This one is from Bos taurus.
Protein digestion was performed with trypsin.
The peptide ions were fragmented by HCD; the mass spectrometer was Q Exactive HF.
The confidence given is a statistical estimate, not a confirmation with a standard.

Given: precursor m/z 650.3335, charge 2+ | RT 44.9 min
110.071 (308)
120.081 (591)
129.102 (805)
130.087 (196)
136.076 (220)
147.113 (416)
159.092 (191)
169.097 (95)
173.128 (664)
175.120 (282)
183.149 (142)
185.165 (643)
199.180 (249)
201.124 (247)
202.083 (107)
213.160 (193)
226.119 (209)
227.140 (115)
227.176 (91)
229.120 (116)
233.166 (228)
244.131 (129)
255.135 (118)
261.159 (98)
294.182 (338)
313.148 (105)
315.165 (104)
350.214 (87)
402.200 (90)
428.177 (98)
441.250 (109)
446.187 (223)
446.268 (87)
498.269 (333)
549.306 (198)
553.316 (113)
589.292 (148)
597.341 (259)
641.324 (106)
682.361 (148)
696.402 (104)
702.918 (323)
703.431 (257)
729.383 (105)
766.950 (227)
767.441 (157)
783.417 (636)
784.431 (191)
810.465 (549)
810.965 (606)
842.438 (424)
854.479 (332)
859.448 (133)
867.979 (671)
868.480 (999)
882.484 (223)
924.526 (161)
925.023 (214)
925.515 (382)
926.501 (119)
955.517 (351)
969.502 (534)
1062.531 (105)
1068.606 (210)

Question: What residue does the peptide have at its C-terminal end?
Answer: The residue is lysine (K).

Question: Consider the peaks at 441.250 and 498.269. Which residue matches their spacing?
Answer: Delta = 57.019; match: glycine (G) (residue mass 57.021).

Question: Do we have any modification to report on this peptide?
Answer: No, none to report.

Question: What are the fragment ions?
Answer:
immonium F 120.081
y1-H2O 129.102
y1-NH3 130.087
y1 147.113
y2 294.182
b3-H2O 313.148
KDA internal 315.165
KDAS internal 402.200
b4-H2O 428.177
y3 441.250
b4 446.187
y4 498.269
y10²⁺ 549.306
y5 597.341
p-H2O²⁺ 641.324
y6 696.402
y8 854.479
y9 969.502

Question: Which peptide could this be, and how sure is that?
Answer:
1. SDKDASVVGFFK [secure]

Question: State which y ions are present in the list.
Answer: y1, y2, y3, y4, y5, y6, y8, y9 and y10.

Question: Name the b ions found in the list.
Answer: b4.

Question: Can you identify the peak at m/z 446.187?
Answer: The ion b4 gives the peak at m/z 446.187; it corresponds to the first 4 residues (SDKD), charge 1+.